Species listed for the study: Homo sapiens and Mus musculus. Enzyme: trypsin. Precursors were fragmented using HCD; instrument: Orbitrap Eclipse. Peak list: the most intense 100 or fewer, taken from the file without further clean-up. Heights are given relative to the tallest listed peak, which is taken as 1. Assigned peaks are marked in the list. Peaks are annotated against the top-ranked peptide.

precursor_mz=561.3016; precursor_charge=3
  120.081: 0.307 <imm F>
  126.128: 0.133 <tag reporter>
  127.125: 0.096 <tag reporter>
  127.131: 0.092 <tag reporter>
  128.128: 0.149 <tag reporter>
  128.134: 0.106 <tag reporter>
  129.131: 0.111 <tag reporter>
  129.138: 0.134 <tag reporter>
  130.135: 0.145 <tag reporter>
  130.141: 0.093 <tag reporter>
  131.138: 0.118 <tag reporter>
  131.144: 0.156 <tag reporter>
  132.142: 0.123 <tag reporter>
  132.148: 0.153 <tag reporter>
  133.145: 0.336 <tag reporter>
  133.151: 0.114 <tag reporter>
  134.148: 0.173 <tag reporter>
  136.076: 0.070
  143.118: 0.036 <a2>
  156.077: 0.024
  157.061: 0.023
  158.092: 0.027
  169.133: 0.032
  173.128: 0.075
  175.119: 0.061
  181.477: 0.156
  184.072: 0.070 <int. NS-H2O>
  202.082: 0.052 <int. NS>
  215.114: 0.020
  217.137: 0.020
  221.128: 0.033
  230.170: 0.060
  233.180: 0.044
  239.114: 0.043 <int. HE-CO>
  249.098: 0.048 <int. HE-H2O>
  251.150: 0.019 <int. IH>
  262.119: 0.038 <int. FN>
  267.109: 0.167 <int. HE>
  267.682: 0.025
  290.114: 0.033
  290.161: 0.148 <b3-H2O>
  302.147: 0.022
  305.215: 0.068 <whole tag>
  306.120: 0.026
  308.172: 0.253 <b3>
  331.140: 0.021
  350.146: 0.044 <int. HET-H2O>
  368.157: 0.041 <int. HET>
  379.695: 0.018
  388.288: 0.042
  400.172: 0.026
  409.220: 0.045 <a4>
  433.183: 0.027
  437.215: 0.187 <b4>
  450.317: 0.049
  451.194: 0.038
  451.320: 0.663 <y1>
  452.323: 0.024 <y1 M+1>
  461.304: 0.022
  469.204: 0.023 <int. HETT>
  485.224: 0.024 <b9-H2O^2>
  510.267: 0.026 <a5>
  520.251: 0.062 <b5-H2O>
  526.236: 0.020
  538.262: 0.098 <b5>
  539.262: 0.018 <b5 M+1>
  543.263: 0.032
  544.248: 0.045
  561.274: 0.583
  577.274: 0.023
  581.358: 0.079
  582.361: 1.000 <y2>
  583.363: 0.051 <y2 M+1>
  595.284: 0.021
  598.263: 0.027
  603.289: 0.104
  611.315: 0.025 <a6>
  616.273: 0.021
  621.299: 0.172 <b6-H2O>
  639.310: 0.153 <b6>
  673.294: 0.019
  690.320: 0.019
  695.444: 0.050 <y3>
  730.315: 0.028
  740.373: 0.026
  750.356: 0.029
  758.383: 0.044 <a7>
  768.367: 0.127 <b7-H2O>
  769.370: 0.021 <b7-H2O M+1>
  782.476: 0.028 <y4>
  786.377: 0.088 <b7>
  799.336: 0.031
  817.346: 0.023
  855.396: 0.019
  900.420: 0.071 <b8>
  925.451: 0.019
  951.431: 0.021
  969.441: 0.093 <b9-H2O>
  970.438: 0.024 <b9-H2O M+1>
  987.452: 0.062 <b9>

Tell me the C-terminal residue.
The residue is lysine (K).

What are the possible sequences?
GIHETTFNSIMK[TMTpro]
Estimated confidence: very strong

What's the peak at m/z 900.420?
The ion b8 gives the peak at m/z 900.420; it corresponds to the first 8 residues (GIHETTFN), charge 1+.

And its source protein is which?
Actin, cytoplasmic 2 (ACTG1, P63261, Homo sapiens), residues 273 to 284; the same sequence is also encoded elsewhere (other genes: 9).

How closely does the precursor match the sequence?
A theoretical m/z of 561.3016 puts the error at 0.0 ppm.

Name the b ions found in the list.
b3, b4, b5, b6, b7, b8 and b9.